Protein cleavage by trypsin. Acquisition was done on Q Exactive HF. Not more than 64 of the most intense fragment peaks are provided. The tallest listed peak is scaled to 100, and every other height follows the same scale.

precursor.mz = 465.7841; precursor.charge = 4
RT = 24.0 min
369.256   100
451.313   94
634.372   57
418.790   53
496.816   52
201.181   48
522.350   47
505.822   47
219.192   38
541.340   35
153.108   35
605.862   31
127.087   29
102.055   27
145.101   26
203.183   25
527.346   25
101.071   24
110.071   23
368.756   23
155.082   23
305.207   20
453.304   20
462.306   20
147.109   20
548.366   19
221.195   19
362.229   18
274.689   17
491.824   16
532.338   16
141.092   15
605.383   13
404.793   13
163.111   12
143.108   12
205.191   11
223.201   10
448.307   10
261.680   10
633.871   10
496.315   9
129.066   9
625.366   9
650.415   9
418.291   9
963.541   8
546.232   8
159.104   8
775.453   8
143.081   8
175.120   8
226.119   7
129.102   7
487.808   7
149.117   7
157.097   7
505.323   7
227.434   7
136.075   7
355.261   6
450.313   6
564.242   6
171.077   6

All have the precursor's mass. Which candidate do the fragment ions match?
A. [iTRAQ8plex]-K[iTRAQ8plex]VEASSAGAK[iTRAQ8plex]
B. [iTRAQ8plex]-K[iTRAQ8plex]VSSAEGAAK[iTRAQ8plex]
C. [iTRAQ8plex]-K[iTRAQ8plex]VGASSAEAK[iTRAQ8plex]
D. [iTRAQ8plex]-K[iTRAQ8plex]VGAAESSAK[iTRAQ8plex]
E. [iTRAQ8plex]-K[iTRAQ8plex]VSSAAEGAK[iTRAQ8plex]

The peptide is [iTRAQ8plex]-K[iTRAQ8plex]VSSAEGAAK[iTRAQ8plex] (B). b and y ion matches: 7 for A, 11 for B, 6 for C, 5 for D and 8 for E.

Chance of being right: 0.99
Peaks accounted for: y1 = 451.313 | y2 = 522.350 | y2 2+ = 261.680 | y4 = 650.415 | b1 2+ = 369.256 | b2 2+ = 418.790 | b3 2+ = 462.306 | b4 2+ = 505.822 | b5 2+ = 541.340 | b6 2+ = 605.862 | b7 2+ = 634.372 | y2-NH3 = 505.323 | b3-H2O 2+ = 453.304 | b4-H2O 2+ = 496.816 | b5-H2O 2+ = 532.338 | b7-H2O 2+ = 625.366 | int GA-CO = 101.071 | int GA = 129.066 | int AA = 143.081 | E immonium = 102.055